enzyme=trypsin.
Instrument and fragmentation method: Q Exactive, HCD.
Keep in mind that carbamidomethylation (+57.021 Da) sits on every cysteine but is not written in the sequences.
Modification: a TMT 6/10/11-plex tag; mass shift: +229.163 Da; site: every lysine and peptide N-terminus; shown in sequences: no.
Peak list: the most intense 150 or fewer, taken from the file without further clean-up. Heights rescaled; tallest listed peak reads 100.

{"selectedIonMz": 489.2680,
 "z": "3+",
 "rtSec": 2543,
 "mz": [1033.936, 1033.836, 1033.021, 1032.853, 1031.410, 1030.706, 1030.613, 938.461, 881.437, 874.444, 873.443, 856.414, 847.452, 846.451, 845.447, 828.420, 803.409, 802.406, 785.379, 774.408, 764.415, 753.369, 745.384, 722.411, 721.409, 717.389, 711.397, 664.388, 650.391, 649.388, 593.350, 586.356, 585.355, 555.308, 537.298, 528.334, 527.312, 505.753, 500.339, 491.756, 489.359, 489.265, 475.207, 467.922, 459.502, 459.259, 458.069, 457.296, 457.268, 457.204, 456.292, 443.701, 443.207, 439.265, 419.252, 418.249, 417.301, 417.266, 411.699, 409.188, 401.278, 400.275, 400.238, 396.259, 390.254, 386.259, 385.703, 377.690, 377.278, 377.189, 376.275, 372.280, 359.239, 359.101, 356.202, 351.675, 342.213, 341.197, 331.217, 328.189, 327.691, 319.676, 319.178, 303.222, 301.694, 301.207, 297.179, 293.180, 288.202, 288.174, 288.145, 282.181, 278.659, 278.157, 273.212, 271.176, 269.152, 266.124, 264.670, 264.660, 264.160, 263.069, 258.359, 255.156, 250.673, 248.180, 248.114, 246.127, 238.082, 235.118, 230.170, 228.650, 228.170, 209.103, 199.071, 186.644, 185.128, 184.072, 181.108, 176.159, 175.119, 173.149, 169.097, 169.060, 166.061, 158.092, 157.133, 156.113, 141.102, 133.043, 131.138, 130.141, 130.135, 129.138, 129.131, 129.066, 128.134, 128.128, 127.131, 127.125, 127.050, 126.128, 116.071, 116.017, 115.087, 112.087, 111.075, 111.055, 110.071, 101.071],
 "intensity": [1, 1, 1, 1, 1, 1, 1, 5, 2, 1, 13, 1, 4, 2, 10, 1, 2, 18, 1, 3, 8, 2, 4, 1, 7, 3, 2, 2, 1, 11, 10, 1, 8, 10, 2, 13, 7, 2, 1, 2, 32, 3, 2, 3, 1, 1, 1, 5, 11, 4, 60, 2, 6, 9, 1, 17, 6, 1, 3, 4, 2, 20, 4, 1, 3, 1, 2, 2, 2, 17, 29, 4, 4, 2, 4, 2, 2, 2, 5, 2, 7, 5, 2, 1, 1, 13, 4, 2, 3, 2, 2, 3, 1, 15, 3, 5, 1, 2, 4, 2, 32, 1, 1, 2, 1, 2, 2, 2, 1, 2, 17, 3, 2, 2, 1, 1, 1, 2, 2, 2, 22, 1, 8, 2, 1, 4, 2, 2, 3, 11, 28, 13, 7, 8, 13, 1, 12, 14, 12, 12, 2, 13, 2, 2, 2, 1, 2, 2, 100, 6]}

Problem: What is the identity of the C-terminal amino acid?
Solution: The residue is arginine (R).

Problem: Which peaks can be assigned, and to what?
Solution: 101.071 -> imm(Q); 110.071 -> imm(H); 111.075 -> imm(H) M+1; 112.087 -> imm(R-17); 126.128 -> reporter; 127.125 -> reporter; 127.131 -> reporter; 128.128 -> reporter; 128.134 -> reporter; 129.066 -> int(GA); 129.131 -> reporter; 129.138 -> reporter; 130.135 -> reporter; 130.141 -> reporter; 131.138 -> reporter; 133.043 -> imm(C(cam)); 141.102 -> int(PA-28); 157.133 -> int(AI-28); 158.092 -> y1-17; 169.097 -> int(PA); 175.119 -> y1; 181.108 -> int(AH-28); 185.128 -> int(AI); 209.103 -> int(AH); 228.650 -> y4^2+; 230.170 -> tag ion; 235.118 -> int(HP); 266.124 -> int(GAH); 271.176 -> y2-17; 273.212 -> a1; 282.181 -> int(PAI); 288.202 -> y2; 297.179 -> y5^2+; 301.207 -> b1; 342.213 -> y3-17; 359.239 -> y3; 372.280 -> a2; 377.189 -> int(AHPA); 400.275 -> b2; 401.278 -> b2 M+1; 439.265 -> y4-17; 456.292 -> y4; 457.296 -> y4 M+1; 489.265 -> parent^3+; 500.339 -> a3; 505.753 -> b8^2+; 528.334 -> b3; 585.355 -> b4; 586.356 -> b4 M+1; 593.350 -> y5; 664.388 -> y6; 717.389 -> a5; 721.409 -> y7; 722.411 -> y7 M+1; 745.384 -> b5; 774.408 -> a6; 785.379 -> b6-17; 802.406 -> b6; 803.409 -> b6 M+1; 845.447 -> a7; 846.451 -> a7 M+1; 856.414 -> b7-17; 873.443 -> b7; 874.444 -> b7 M+1; 881.437 -> y8; 938.461 -> y9

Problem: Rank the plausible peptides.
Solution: AVQGCGAHPAIR, probability 0.99

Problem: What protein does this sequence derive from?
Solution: Neurofibromin (Nf1, Q04690), residues 450 to 461.